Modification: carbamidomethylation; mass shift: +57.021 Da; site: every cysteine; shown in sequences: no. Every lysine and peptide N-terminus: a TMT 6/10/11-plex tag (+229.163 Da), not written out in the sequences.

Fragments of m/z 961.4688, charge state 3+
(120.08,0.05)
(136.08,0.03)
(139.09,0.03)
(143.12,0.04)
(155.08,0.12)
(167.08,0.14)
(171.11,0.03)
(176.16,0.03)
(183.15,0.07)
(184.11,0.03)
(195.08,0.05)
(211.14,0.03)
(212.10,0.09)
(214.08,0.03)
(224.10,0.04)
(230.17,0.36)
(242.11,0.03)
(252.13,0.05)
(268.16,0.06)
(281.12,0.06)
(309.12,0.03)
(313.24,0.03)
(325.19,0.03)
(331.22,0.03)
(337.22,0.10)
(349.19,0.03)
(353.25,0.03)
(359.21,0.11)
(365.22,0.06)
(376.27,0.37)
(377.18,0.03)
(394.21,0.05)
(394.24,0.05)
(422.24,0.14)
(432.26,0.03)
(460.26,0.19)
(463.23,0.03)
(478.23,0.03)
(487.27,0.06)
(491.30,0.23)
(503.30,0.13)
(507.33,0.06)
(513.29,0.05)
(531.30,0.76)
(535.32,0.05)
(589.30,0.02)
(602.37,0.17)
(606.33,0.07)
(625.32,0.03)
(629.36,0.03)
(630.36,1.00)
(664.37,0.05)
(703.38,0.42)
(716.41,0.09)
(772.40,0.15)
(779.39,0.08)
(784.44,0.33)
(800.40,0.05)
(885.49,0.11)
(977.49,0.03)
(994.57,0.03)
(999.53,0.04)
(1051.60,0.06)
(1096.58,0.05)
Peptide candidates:
- ETAVPGPLGIEDIS(ph)PNLS(ph)PDDK | 99%
Formula: C114[13C]8H200N26[15N]2O47P2
Theoretical neutral mass: 2881.3805 Da
Share of listed intensity explained: 81%
Bonds covered: 11 of 21
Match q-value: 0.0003
Taxon: Homo sapiens
Observed mass: 2881.385 Da
Order not fixed by the main ion series: P5-G6, P7-L8, I10-S18
Fragment ions: internal-AV-CO = 143.12; internal-PG = 155.08; internal-AV = 171.11; internal-PL-CO = 183.15; internal-PN-CO = 184.11; internal-PL = 211.14; internal-PN = 212.10; cleaved tag = 230.17; internal-PGP = 252.13; internal-AVP = 268.16; internal-PNL = 325.19; a_1 = 331.22; b_1 = 359.21; internal-PGPL = 365.22; y_1 = 376.27; internal-PGPLG = 422.24; a_2 = 432.26; b_2 = 460.26; y_2 = 491.30; a_3 = 503.30; b_3-H2O = 513.29; b_3 = 531.30; internal-PGPLGI = 535.32; y_3-NH3 = 589.30; a_4 = 602.37; y_3 = 606.33; internal-PLGIED = 625.32; b_4 = 630.36; y_4 = 703.38; y_5-H3PO4 = 772.40; b_6 = 784.44; y_6-H3PO4 = 885.49; b_8 = 994.57; y_7-H3PO4 = 999.53; b_9 = 1051.60; y_8-H3PO4 = 1096.58

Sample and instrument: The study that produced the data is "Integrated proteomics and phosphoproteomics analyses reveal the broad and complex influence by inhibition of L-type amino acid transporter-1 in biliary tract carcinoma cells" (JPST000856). Sample species: Homo sapiens. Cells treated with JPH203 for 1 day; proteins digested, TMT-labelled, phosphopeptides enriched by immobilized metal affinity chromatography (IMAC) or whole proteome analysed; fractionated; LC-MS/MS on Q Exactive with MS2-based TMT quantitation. Sample conditions: strain: KKU-100; material: biliary tract cancer cells; extract: IMAC phosphopeptide enrichment. Proteins were digested with trypsin. Tandem mass spectra were obtained on Q Exactive.